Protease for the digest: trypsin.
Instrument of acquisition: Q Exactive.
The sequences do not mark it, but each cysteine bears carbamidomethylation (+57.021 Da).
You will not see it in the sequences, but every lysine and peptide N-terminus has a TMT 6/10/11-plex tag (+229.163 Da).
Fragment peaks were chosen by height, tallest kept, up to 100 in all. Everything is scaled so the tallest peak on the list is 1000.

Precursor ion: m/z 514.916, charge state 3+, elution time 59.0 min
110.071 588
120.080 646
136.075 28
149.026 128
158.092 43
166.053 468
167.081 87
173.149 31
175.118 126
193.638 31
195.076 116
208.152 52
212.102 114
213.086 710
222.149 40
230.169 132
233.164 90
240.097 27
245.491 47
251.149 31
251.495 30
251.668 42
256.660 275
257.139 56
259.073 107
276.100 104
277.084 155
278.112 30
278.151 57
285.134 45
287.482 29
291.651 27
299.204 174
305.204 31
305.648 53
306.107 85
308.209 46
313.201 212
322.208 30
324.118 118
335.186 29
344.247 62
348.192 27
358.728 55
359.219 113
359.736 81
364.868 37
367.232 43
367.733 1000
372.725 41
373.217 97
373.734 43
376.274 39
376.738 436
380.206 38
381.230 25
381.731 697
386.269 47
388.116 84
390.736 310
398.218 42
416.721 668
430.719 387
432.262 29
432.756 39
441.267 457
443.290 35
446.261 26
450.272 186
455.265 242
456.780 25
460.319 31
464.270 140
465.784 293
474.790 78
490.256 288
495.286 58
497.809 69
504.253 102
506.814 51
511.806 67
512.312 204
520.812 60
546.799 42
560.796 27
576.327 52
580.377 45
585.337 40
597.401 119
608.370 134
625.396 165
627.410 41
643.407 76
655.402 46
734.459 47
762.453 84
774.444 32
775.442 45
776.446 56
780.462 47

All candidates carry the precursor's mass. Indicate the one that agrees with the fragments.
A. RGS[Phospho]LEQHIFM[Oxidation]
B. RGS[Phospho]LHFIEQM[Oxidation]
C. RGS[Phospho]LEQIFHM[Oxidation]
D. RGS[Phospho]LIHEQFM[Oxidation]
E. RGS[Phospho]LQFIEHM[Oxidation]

Answer B: RGS[Phospho]LHFIEQM[Oxidation].

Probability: 99%
Annotation:
381.731  b5-H3PO4++
120.080  imm. F
110.071  imm. H
166.053  y1
430.719  b5++
256.660  b3-H3PO4++
455.265  b6-H3PO4++
313.201  b4-H3PO4++
512.312  b3-H3PO4
625.396  b4-H3PO4
277.084  y2-NH3
230.169  tag ion
276.100  y2-H2O
504.253  b6++
762.453  b5-H3PO4
511.806  b7-H3PO4++
305.648  b3++
576.327  b8-H3PO4++
386.269  b1
398.218  internal-LHF
222.149  b2++
443.290  b2
193.638  b1++
560.796  b7++